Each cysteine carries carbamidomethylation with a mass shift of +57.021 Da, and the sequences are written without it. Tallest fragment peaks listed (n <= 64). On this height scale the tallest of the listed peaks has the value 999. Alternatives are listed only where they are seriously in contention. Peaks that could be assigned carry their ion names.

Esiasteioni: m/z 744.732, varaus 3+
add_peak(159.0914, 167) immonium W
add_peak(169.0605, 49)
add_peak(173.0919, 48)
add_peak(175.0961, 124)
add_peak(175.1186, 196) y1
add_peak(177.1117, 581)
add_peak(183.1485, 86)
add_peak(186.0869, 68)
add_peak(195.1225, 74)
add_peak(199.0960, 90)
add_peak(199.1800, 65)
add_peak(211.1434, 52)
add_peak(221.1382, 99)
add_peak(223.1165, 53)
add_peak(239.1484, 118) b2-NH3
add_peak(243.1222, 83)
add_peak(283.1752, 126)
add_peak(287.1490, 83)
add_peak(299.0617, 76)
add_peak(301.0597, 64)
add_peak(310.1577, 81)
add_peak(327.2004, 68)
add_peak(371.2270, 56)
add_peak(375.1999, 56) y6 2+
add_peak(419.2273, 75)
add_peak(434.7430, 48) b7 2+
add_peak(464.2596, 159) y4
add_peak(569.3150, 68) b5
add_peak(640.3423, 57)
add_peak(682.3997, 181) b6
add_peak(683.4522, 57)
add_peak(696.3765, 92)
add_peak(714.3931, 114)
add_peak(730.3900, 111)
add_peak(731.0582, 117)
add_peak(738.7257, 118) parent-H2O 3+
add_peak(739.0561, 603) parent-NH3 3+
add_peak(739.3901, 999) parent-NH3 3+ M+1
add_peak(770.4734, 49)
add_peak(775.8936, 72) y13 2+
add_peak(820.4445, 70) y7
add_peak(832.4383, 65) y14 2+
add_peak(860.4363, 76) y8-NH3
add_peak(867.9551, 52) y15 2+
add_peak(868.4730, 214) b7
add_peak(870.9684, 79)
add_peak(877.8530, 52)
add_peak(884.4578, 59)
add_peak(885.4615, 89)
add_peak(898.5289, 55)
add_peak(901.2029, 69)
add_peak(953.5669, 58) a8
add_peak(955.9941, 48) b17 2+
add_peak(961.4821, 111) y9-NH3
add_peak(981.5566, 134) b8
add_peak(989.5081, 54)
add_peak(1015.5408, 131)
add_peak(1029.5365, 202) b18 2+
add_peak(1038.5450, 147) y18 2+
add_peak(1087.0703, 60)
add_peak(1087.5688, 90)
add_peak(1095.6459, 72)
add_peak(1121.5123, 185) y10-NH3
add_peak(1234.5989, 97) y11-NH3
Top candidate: RVNQAIWLLCTGAREAAFR
Match confidence: 0.50
Other contenders: RVNQAIWLICTGAREAAFR, 0.50

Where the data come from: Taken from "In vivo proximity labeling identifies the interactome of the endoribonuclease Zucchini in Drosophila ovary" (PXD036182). Organism: Drosophila melanogaster. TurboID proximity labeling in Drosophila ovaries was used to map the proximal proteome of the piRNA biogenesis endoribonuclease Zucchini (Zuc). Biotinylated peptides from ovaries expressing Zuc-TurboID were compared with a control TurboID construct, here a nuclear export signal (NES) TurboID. Conditions of this sample: material: ovary; extract: streptavidin-enriched biotinylated peptides. The enzyme used for digestion was trypsin. Fragmentation was carried out by HCD, with Orbitrap Eclipse as the instrument.